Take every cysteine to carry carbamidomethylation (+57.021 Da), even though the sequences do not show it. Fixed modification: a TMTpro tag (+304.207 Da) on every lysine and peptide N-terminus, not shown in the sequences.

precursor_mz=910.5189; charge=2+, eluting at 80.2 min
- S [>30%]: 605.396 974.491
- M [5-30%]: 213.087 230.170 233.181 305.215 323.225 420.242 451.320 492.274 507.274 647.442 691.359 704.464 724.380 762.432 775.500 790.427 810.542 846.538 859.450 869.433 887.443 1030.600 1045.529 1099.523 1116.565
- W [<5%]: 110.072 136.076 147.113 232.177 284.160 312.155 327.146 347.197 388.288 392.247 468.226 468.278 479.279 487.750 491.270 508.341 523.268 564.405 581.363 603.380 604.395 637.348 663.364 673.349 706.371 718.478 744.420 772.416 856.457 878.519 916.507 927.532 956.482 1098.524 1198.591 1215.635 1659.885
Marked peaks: 136.076: Imm-Y; 305.215: cleaved tag; 451.320: y1; 468.278: b1; 581.363: b2; 647.442: y3; 718.478: y4; 856.457: b5; 878.519: precursor-CH4SO++
Peptide: YLMSGVM[Oxidation]APVK
Assignment confidence: 85%
Runners-up: YLM[Oxidation]SGVMAPVK (5%)
Localization is not certain.
Mods: oxidation on M7; Calculated mass: 1819.0233 Da; Precursor error: -0.0 ppm

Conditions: Experimental condition: organism: Homo sapiens; influenza A virus; strain: A549; material: cells; fraction: F14. Cleavage enzyme: trypsin. Fragmentation | HCD.